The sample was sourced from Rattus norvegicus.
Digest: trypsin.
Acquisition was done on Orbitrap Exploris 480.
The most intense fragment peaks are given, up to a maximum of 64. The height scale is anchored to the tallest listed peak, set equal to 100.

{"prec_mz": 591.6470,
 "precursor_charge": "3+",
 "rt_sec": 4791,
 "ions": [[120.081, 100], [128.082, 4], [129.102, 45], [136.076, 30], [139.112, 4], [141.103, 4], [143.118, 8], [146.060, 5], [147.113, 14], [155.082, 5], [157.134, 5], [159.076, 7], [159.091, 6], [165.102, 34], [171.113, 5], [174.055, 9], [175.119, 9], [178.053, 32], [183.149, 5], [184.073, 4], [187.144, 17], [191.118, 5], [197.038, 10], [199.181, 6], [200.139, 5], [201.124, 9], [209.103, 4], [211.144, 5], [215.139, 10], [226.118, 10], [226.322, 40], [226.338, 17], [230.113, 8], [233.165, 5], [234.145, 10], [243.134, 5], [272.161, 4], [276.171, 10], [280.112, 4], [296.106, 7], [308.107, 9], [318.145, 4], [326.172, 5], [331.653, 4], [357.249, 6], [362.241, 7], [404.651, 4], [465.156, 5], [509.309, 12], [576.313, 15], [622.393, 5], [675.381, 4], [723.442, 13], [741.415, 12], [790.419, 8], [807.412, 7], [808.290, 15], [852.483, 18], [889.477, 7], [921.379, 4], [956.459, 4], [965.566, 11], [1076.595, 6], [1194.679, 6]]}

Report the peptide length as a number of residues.
It has 15 residues.

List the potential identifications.
FC[Carbamidomethyl]TGLTQIETLFKSK, very strong

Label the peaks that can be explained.
120.081 [immonium F], 129.102 [y1-H2O], 147.113 [y1], 234.145 [y2], 272.161 [int(TGL)], 280.112 [a2], 308.107 [b2], 362.241 [y3], 509.309 [y4], 622.393 [y5], 723.442 [y6], 852.483 [y7], 965.566 [y8], 1076.595 [y9-NH3], 1194.679 [y10]

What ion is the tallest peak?
Peak at m/z 120.081, assigned immonium F: the immonium ion of phenylalanine.

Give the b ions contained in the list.
b2.

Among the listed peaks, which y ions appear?
y1, y2, y3, y4, y5, y6, y7, y8 and y10.